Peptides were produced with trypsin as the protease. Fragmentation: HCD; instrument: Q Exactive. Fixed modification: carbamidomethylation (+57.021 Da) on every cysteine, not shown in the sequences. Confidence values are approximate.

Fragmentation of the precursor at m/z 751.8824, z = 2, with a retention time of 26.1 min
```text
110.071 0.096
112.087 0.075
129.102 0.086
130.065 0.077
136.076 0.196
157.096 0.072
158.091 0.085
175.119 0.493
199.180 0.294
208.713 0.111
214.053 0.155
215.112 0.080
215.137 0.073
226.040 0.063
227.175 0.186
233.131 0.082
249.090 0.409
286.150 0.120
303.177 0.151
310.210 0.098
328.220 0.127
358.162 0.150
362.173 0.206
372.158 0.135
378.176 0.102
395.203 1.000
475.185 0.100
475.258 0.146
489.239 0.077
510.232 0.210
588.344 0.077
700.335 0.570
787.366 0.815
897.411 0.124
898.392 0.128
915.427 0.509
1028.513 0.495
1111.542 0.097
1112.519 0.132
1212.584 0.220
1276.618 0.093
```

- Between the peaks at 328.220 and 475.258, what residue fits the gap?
  The observed gap, 147.038, agrees with the residue mass of methionine (M) with oxidation, 147.035.

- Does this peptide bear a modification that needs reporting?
  Yes. Mods: oxidation on M4.

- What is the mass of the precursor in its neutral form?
  1501.750 Da; that is (m/z − 1.00728) times 2.

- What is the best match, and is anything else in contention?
    LITM(ox)LQSPNGEQR (99%)

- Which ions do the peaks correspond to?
  m/z 112.09: immonium R-17
m/z 158.09: y1-17
m/z 175.12: y1
m/z 199.18: a2
m/z 215.14: internal IT
m/z 227.18: b2
m/z 249.09: internal TM(ox)
m/z 286.15: y2-17
m/z 303.18: y2
m/z 310.21: b3-18
m/z 328.22: b3
m/z 362.17: internal ITM(ox)
m/z 475.26: b4
m/z 489.24: y4
m/z 588.34: b5
m/z 700.34: y6
m/z 787.37: y7
m/z 897.41: y8-18
m/z 898.39: y8-17
m/z 915.43: y8
m/z 1028.51: y9
m/z 1111.54: y10-64